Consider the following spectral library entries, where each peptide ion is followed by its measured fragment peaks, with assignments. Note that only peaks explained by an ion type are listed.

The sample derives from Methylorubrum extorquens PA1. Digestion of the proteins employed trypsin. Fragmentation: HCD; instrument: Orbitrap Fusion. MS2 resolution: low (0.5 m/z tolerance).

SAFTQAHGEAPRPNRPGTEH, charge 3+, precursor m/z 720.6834
1001.50,20.9 "y18 2+"; 928.16,83.0 "y17 2+"; 877.73,67.0 "y16 2+"; 859.67,8.6 "b16 2+"; 813.62,100.0 "y15 2+"
777.87,47.5 "y14 2+"; 743.38,4.8 "b7"; 715.01,62.5 "prec-H2O 3+"; 709.51,66.2 "y13 2+"; 675.76,15.7 "b13 2+"
668.23,72.8 "y18 3+"; 627.34,3.7 "b12 2+"; 619.23,59.3 "y17 3+"; 616.42,35.7 "y11 2+"; 606.41,7.3 "b6"
585.49,11.1 "y16 3+"; 517.14,4.9 "b5-H2O"; 407.17,6.6 "b4"; 389.26,5.3 "b4-H2O"; 306.03,9.6 "b3"
159.04,7.0 "b2"; 131.15,9.6 "a2"; 120.13,31.8 "imm(F)"
Conf.: confident

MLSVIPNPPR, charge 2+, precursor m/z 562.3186
880.69,20.1 "y8 isotope"; 879.60,45.6 "y8"; 792.46,5.9 "y7"; 694.46,10.7 "y6 isotope"; 693.52,31.7 "y6"
581.31,22.4 "y5 isotope"; 580.32,100.0 "y5"; 544.55,16.6 "b5"; 431.25,10.3 "b4"; 413.24,30.7 "b4-H2O"
369.17,11.6 "y3"; 347.19,12.0 "y6 2+"; 332.08,19.0 "b3"; 290.78,6.1 "y5 2+"; 245.15,21.3 "b2"
217.08,62.9 "a2"
Conf.: confident

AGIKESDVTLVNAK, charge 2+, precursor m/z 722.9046
1204.70,10.3 "y11 isotope"; 1203.67,10.8 "y11"; 1113.66,19.9 "b11"; 1076.64,27.3 "y10 isotope"; 1075.58,75.2 "y10"
1014.74,22.0 "b10"; 947.43,21.6 "y9 isotope"; 946.58,60.9 "y9"; 901.57,15.7 "b9"; 859.62,14.7 "y8"
701.47,39.9 "b7"; 650.07,16.2 "b13 2+ or y12-H2O 2+"; 646.62,9.8 "y6 isotope"; 645.48,20.5 "y6"; 602.47,90.3 "y11 2+"
544.45,12.8 "y5"; 527.35,9.9 "y5-NH3"; 499.02,54.4 "b10-H2O 2+"; 481.34,19.4 "b5-H2O"; 431.25,22.2 "y4"
414.28,10.3 "y4-NH3"; 332.20,38.3 "y3"; 242.20,13.0 "b3"; 218.21,24.1 "y2"; 200.17,20.3 "y2-H2O"
147.17,19.6 "y1"; 129.12,100.0 "b2"
Conf.: confident